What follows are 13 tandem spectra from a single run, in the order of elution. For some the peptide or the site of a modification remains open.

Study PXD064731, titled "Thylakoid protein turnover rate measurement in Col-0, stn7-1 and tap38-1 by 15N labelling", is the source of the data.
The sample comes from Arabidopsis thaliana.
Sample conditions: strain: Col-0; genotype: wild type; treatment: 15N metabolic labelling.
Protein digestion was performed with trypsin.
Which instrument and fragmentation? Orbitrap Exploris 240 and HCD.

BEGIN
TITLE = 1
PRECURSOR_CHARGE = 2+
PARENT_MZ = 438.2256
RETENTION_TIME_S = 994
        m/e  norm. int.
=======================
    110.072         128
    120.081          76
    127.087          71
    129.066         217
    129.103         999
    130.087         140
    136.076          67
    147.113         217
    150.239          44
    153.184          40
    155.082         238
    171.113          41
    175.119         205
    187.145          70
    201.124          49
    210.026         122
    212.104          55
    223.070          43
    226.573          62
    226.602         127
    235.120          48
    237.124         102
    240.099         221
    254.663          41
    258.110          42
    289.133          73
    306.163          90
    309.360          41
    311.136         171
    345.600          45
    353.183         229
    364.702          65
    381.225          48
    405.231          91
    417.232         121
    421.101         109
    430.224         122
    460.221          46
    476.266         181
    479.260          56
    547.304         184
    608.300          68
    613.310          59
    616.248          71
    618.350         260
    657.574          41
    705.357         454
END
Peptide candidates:
1. EQAAAVMR: 99%
Identified fragments:
- 175.119: y1
- 306.163: y2
- 405.231: y3
- 476.266: y4
- 547.304: y5
- 618.350: y6
- 258.110: b2
- 289.133: y2-17
- 240.099: b2-18
- 311.136: b3-18

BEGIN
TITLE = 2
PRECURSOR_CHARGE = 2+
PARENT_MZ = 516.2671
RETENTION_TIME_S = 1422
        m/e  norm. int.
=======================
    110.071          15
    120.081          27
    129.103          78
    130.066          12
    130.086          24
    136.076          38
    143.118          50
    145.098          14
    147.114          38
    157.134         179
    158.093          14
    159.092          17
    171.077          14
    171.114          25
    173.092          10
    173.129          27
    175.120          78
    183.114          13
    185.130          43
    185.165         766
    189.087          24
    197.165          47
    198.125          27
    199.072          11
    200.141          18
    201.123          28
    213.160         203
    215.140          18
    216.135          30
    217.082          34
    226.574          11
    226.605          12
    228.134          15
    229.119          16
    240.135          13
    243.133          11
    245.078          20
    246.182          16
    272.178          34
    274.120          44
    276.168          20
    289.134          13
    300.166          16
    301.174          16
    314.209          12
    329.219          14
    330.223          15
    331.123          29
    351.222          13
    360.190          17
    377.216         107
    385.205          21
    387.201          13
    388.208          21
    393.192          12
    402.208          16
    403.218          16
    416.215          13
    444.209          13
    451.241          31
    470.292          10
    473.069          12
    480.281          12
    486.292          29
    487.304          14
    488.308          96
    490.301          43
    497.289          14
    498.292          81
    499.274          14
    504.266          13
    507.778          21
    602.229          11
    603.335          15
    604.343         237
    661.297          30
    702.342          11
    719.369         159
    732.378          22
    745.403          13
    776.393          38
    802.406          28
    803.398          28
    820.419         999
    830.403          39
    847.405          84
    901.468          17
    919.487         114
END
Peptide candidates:
1. ALDEVEEVK: 90%
Identified fragments:
- 147.114: y1
- 246.182: y2
- 504.266: y4
- 603.335: y5
- 732.378: y6
- 847.405: y7
- 185.130: b2
- 129.103: y1-18
- 130.086: y1-17
- 157.134: a2

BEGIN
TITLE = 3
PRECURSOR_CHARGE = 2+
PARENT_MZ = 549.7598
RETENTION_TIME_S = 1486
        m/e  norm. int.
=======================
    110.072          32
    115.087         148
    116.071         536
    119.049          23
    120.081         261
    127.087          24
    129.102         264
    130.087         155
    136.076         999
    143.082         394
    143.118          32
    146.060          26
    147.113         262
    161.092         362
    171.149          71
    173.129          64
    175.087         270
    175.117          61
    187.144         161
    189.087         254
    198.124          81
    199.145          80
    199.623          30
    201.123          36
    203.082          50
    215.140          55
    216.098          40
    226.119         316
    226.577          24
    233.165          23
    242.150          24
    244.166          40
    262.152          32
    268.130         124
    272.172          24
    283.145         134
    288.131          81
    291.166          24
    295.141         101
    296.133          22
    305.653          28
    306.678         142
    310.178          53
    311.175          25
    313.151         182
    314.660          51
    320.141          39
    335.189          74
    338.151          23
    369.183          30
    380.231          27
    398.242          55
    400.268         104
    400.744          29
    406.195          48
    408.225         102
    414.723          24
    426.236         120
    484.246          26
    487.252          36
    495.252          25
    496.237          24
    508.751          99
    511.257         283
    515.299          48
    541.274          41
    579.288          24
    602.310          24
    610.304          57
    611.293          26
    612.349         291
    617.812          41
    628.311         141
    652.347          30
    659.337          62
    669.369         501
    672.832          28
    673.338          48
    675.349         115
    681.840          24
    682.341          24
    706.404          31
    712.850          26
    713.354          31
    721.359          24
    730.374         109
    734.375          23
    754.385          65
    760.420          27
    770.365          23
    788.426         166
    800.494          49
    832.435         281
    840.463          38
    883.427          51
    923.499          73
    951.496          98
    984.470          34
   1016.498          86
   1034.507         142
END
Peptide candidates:
1. FYEGPVN[Deamidated]GSK: 60%
Identified fragments:
- 147.113: y1
- 291.166: y3
- 406.195: y4
- 602.310: y6
- 659.337: y7
- 129.102: y1-18
- 130.087: y1-17
- 487.252: y5-18
- 770.365: y8-18
- 283.145: a2
- 120.081: Imm-F
- 136.076: Imm-Y

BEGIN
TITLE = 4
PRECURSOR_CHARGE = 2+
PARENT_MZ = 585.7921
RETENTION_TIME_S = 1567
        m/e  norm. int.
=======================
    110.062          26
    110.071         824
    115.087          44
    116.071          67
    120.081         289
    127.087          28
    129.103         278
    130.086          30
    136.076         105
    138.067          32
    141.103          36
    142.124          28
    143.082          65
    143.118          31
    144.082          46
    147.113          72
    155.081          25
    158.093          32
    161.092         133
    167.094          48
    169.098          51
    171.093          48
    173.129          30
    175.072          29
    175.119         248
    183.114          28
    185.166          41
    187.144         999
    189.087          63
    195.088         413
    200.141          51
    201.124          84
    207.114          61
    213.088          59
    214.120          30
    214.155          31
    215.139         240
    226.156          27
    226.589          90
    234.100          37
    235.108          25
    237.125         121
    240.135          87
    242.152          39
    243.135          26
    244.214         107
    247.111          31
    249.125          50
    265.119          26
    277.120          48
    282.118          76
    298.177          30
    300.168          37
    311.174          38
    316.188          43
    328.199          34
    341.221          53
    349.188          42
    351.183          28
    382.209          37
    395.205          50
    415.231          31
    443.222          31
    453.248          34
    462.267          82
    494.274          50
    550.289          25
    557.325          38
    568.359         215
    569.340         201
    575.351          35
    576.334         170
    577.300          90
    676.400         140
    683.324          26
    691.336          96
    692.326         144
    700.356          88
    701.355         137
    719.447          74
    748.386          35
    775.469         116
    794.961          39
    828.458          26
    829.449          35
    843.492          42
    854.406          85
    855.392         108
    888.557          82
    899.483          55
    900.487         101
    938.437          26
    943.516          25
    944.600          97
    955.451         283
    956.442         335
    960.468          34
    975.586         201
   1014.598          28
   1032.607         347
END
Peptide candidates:
1. TITYN[Deamidated]DLSSR: 90%
2. TITYNDLSSR isolated at M+1: 10%
A deamidated peptide is hard to tell from a heavier isotope of the unmodified one.
Identified fragments, assuming the first:
- 175.119: y1
- 349.188: y3
- 462.267: y4
- 577.300: y5
- 692.326: y6
- 855.392: y7
- 956.442: y8
- 215.139: b2
- 316.188: b3
- 158.093: y1-17
- 938.437: y8-18
- 298.177: b3-18
- 187.144: a2
- 136.076: Imm-Y

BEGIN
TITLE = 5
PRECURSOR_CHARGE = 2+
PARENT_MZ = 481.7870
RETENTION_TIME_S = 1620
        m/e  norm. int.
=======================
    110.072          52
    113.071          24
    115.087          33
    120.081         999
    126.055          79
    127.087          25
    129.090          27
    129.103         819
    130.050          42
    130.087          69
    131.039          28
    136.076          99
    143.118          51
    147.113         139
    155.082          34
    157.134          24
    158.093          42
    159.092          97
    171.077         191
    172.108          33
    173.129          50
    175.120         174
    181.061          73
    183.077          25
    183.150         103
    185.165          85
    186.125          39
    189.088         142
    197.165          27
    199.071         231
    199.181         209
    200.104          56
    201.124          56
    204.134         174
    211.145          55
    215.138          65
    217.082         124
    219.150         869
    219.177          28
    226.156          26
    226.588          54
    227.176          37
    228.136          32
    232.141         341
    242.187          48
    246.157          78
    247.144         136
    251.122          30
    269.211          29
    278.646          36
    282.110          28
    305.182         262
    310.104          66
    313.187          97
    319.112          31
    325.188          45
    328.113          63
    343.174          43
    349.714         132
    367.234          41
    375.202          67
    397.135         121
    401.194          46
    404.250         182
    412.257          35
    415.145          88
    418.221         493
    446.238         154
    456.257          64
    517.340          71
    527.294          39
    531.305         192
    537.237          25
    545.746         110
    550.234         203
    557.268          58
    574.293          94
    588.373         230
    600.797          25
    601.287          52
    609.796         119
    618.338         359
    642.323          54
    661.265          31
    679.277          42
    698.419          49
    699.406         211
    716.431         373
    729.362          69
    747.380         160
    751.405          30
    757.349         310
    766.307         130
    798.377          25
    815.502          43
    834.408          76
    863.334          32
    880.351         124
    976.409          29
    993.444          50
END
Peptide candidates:
1. FVQAIVTGK: 99%
Identified fragments:
- 147.113: y1
- 204.134: y2
- 305.182: y3
- 404.250: y4
- 517.340: y5
- 588.373: y6
- 716.431: y7
- 815.502: y8
- 247.144: b2
- 375.202: b3
- 446.238: b4
- 129.103: y1-18
- 130.087: y1-17
- 186.125: y2-18
- 698.419: y7-18
- 699.406: y7-17
- 349.714: y7-18^2
- 219.150: a2
- 313.187: int. QAI
- 412.257: int. VQAI
- 120.081: Imm-F

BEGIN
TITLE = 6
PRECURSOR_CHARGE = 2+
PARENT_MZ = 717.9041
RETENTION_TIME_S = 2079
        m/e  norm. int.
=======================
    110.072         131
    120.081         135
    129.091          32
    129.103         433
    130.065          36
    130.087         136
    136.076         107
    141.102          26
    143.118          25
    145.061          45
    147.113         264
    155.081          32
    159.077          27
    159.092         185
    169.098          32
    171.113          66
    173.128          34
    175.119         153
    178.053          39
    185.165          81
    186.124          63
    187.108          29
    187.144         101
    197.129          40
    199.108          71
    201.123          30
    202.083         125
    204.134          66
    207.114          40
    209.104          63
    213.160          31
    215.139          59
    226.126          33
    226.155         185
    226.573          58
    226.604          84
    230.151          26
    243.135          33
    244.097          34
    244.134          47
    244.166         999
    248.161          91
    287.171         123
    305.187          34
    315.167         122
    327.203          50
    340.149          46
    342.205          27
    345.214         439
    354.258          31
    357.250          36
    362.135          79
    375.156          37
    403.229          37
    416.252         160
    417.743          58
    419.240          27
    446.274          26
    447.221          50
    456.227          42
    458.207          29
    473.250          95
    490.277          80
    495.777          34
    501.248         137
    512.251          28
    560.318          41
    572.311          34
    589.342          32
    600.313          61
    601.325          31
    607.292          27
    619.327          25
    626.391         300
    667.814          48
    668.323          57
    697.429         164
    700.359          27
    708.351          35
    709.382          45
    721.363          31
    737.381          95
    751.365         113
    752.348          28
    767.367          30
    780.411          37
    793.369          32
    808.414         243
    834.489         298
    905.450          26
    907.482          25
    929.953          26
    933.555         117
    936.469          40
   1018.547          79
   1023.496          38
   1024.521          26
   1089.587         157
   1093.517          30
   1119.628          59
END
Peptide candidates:
1. SGGLWVHAPIAPTK isolated at M+1: 99%
Identified fragments:
- 147.113: y1
- 248.161: y2
- 345.214: y3
- 416.252: y4
- 626.391: y6
- 697.429: y7
- 834.489: y8
- 417.743: y8^2
- 933.555: y9
- 1119.628: y10
- 560.318: y10^2
- 145.061: b2
- 202.083: b3
- 315.167: b4
- 501.248: b5
- 600.313: b6
- 737.381: b7
- 808.414: b8
- 1018.547: b10
- 1089.587: b11
- 129.103: y1-18
- 130.087: y1-17
- 230.151: y2-18
- 327.203: y3-18
- 287.171: a4
- 473.250: a5
- 709.382: a7
- 141.102: int. AP-28
- 143.118: int. GL-28
- 169.098: int. AP
- 171.113: int. GL
- 199.108: int. PT
- 209.104: int. HA
- 419.240: int. HAPI
- 110.072: Imm-H
- 159.092: Imm-W

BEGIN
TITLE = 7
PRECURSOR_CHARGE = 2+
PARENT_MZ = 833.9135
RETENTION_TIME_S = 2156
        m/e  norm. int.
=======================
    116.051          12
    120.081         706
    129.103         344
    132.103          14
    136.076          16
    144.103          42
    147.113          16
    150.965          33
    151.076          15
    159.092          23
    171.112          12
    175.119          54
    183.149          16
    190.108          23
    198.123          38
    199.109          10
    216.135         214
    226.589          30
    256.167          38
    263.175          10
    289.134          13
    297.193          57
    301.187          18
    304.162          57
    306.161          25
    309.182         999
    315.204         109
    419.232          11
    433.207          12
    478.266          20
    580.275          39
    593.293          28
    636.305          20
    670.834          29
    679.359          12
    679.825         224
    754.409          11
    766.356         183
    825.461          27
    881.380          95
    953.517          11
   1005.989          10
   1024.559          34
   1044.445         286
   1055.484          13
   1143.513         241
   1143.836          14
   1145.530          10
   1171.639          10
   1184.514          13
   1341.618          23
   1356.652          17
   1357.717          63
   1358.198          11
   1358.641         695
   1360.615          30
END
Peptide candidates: no reliable match

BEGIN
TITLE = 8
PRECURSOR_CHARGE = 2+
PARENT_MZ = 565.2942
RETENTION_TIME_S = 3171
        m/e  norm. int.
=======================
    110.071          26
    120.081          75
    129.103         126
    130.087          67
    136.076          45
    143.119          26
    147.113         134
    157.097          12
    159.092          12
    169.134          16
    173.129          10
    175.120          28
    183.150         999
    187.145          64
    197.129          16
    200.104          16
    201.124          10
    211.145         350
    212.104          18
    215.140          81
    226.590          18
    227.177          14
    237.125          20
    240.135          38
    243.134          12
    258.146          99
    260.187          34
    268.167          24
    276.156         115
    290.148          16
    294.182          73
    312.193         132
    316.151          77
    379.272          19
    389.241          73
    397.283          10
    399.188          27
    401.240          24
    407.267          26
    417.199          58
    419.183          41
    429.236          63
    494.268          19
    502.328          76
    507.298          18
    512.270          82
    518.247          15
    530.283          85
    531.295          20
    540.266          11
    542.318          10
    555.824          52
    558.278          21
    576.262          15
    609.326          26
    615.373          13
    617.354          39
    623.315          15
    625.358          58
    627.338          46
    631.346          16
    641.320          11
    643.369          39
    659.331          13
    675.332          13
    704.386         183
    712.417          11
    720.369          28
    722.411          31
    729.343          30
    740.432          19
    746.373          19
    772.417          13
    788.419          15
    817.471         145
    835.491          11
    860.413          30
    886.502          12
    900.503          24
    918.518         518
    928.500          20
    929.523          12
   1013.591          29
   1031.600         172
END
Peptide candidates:
1. GVLNDLLDN[Deamidated]R: 70%
2. SHTWDLIEK isolated at M+1: 5%
More than one sequence is compatible with the scan.
Identified fragments, assuming the first:
- 175.120: y1
- 290.148: y2
- 631.346: y5
- 746.373: y6
- 860.413: y7
- 157.097: b2
- 729.343: y6-17
- 129.103: a2

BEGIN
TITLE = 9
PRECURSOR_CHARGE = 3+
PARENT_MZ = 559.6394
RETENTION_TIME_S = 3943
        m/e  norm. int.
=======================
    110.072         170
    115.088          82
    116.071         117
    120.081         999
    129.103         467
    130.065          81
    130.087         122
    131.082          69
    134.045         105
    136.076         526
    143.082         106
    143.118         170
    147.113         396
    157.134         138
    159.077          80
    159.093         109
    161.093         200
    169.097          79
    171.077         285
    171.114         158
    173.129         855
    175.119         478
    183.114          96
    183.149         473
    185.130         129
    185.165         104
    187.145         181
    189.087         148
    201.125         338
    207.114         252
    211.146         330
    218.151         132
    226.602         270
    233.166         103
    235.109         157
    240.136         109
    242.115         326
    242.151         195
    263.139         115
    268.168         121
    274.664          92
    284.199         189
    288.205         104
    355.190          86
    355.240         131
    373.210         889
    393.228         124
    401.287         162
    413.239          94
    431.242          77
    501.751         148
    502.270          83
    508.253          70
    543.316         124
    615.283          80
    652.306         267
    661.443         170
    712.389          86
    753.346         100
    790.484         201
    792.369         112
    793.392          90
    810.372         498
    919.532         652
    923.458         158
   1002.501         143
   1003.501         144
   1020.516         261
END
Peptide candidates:
1. STALGLIPLGTGSDFAR isolated at M+1: 99%
Identified fragments:
- 175.119: y1
- 393.228: y3
- 508.253: y4
- 652.306: y6
- 753.346: y7
- 810.372: y8
- 923.458: y9
- 1020.516: y10
- 189.087: b2
- 373.210: b4
- 543.316: b6
- 792.369: y8-18
- 1002.501: y10-18
- 1003.501: y10-17
- 501.751: y10-18^2
- 171.077: b2-18
- 242.115: b3-18
- 161.093: a2
- 242.151: int. ALG
- 268.168: int. PLG
- 284.199: int. LGL
- 120.081: Imm-F

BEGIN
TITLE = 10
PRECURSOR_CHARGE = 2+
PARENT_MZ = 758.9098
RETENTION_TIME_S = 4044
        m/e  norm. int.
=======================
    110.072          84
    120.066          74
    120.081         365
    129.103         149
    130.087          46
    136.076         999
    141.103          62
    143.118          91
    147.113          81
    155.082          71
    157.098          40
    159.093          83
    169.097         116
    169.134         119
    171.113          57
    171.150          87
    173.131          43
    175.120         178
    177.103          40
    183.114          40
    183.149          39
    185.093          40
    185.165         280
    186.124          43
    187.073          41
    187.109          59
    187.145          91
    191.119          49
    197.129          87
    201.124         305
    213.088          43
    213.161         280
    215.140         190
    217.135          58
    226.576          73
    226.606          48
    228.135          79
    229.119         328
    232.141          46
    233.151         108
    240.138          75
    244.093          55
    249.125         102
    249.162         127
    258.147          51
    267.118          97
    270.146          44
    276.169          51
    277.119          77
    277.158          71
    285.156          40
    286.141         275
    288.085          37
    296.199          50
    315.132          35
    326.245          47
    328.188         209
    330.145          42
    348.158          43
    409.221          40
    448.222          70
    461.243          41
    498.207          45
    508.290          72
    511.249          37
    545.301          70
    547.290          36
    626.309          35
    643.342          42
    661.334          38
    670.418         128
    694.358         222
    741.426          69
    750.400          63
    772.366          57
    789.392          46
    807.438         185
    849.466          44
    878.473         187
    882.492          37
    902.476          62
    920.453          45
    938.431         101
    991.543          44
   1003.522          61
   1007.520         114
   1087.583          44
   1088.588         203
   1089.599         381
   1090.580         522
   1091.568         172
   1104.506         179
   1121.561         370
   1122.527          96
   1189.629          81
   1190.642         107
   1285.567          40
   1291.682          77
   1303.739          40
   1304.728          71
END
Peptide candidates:
1. LDVVSTIQNVWDK: 90%
Identified fragments:
- 147.113: y1
- 448.222: y3
- 547.290: y4
- 661.334: y5
- 789.392: y6
- 902.476: y7
- 1003.522: y8
- 1189.629: y10
- 229.119: b2
- 328.188: b3
- 129.103: y1-18
- 130.087: y1-17
- 772.366: y6-17
- 201.124: a2
- 750.400: p-17^2
- 159.093: Imm-W
- 1190.642: y10 13C

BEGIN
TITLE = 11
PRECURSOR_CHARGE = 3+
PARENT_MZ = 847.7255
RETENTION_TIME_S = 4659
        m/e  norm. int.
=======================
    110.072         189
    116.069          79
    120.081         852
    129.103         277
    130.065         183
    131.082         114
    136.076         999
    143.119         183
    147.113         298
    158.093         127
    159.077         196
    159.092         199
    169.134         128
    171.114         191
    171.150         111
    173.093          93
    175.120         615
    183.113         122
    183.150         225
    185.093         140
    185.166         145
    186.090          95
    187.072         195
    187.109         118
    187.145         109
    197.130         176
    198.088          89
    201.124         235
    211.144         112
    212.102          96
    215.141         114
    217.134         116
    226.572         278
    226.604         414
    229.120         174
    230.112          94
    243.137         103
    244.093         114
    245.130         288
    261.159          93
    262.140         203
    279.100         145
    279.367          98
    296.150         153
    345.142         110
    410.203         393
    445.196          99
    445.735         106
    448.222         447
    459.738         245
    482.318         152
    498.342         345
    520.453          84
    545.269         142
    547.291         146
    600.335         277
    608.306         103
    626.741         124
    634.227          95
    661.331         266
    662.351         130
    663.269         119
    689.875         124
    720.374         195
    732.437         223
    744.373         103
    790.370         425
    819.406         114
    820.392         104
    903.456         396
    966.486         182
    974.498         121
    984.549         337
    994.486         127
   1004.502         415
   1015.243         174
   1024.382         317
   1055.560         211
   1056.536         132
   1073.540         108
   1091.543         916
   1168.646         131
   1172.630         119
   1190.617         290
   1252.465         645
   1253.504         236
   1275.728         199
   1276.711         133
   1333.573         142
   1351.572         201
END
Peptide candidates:
1. ASGESSDSSTDLDVVSTIQ[Deamidated]NVWDK: 95%
Identified fragments:
- 147.113: y1
- 262.140: y2
- 448.222: y3
- 547.291: y4
- 661.331: y5
- 790.370: y6
- 903.456: y7
- 1004.502: y8
- 1091.543: y9
- 1190.617: y10
- 159.077: b2
- 345.142: b4
- 634.227: b7
- 1024.382: b11
- 1252.465: b13
- 1351.572: b14
- 129.103: y1-18
- 1073.540: y9-18
- 198.088: b3-18
- 131.082: a2
- 445.196: int. TDLD
- 159.092: Imm-W

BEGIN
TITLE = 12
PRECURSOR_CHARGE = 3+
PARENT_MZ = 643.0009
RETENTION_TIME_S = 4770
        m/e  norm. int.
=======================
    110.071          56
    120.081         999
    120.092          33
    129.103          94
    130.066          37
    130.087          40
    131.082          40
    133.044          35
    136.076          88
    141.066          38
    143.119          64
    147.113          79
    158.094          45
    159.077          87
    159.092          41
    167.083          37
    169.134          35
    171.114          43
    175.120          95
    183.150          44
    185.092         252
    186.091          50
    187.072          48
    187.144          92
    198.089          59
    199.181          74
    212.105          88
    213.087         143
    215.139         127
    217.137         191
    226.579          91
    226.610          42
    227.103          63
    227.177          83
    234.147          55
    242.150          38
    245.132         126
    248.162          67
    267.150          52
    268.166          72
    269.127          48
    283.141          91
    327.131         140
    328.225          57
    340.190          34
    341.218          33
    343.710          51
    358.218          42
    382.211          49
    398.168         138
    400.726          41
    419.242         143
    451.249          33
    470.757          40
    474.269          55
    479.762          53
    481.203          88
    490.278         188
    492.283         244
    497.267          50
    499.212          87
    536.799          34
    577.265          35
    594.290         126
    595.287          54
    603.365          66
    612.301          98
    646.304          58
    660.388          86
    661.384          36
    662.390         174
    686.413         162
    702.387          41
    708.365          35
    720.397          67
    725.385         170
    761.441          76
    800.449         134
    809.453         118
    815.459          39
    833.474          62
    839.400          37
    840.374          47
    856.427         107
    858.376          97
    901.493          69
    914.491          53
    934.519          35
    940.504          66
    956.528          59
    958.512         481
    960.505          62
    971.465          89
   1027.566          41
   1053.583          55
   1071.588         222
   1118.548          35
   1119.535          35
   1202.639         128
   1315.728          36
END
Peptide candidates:
1. TVHNN[Deamidated]FSGLFFGLPFTK: 50%
2. TVHN[Deamidated]NFSGLFFGLPFTK: 35%
The doubt is over which residue is modified.
Identified fragments, assuming the first:
- 147.113: y1
- 248.162: y2
- 492.283: y4
- 662.390: y6
- 809.453: y7
- 956.528: y8
- 858.376: b8
- 971.465: b9
- 129.103: y1-18
- 130.087: y1-17
- 474.269: y4-18
- 840.374: b8-18
- 268.166: int. GLP
- 110.071: Imm-H
- 120.081: Imm-F

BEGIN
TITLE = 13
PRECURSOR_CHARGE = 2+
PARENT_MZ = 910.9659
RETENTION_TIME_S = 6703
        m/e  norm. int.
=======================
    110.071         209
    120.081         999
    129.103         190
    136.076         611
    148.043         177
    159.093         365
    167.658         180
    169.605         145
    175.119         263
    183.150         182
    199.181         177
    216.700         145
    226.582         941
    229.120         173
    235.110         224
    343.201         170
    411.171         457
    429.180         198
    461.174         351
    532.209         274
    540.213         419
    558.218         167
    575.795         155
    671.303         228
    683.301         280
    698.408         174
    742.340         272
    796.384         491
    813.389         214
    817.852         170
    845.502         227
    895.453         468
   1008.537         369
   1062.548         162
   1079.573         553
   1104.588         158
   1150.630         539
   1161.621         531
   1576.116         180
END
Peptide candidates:
1. C[Pyro-carbamidomethyl]LATELAALVLESYER: 70%
Identified fragments:
- 175.119: y1
- 683.301: y5
- 796.384: y6
- 895.453: y7
- 1008.537: y8
- 1079.573: y9
- 429.180: b4
- 558.218: b5
- 671.303: b6
- 742.340: b7
- 813.389: b8
- 1062.548: y9-17
- 411.171: b4-18
- 540.213: b5-18
- 136.076: Imm-Y